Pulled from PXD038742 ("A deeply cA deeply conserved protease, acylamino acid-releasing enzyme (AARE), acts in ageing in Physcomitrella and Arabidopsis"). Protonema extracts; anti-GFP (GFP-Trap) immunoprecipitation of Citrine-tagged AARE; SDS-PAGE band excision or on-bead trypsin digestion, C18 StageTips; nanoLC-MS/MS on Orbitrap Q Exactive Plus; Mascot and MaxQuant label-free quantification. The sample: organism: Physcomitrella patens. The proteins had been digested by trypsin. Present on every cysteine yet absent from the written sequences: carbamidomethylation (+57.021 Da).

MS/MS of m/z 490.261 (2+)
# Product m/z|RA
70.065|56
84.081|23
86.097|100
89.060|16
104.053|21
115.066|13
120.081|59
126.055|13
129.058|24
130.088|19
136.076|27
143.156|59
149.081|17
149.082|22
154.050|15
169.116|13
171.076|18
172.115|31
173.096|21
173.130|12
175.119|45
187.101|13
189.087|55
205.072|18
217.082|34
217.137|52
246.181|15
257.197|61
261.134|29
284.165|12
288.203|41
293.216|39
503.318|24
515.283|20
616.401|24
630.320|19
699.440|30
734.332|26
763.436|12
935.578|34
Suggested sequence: SEM[+15.9949]LASVVK, 0.99
Formula: C41H74N10O15S; Calculated monoisotopic mass: 978.5056 Da; Backbone bonds with an ion: 4 of 8; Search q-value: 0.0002; Source protein: Agenet domain-containing protein (LOC112273075, A0A7I4BYR5); Residues: 528-536
Labelled peaks:
84.081	K-NH3 immonium
86.097	L/I immonium
104.053	M immonium
130.088	y_1-NH3
189.087	a_2
217.082	b_2
246.181	y_2
503.318	y_5
616.401	y_6
699.440	y_7-CH4SO
734.332	b_7
763.436	y_7